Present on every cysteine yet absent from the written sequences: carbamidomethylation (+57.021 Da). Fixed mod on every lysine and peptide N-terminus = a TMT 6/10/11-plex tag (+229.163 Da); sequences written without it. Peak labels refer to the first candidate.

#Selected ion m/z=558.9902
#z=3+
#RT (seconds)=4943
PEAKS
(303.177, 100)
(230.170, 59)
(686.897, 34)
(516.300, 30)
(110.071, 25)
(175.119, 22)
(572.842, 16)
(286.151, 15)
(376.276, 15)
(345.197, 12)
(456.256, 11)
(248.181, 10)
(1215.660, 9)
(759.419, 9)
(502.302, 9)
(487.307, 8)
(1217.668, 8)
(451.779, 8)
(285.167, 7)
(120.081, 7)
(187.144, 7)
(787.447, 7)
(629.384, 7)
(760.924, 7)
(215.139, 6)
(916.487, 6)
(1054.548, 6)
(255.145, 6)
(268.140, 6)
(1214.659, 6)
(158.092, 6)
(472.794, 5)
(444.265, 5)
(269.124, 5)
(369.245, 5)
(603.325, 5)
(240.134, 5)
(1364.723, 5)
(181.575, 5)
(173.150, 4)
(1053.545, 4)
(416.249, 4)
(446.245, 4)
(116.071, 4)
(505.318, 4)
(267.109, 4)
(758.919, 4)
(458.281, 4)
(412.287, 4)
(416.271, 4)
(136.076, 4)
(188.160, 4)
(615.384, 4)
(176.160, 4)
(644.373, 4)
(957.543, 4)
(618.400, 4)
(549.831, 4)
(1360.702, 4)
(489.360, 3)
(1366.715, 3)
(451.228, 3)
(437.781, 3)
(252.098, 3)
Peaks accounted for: y2 303.177, tag ion 230.170, b7^2 686.897, b4^2 516.300, y1 175.119, b5^2 572.842, y2-NH3 286.151, b3^2 451.779, y2-H2O 285.167, b6^2 629.384, y1-NH3 158.092, b1 416.249, y5 644.373
Proposed sequence: WKEELLDQR, 0.99
Modifications: only the fixed ones
Calculated mass: 1673.9507 Da
Error: -1.1 ppm
Bonds covered: 7 of 8
Organism: Mus musculus
Stretches of unproven order: K2-E3

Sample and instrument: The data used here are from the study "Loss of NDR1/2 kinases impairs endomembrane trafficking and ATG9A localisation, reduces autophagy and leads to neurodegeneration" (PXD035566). organism=Mus musculus. Conditions of this sample: strain: C57BL/6J background; material: hippocampus; time: postnatal day 20; extract: total proteome (phospho-enrichment flow-through), high-pH reversed-phase fraction; tmt mix: 5 control and 5 Ndr1/2 double knockout hippocampi; fraction: high-pH fraction 4. Digestion was done with trypsin. The fragmentation method was HCD, and the measurements were made on Orbitrap Eclipse.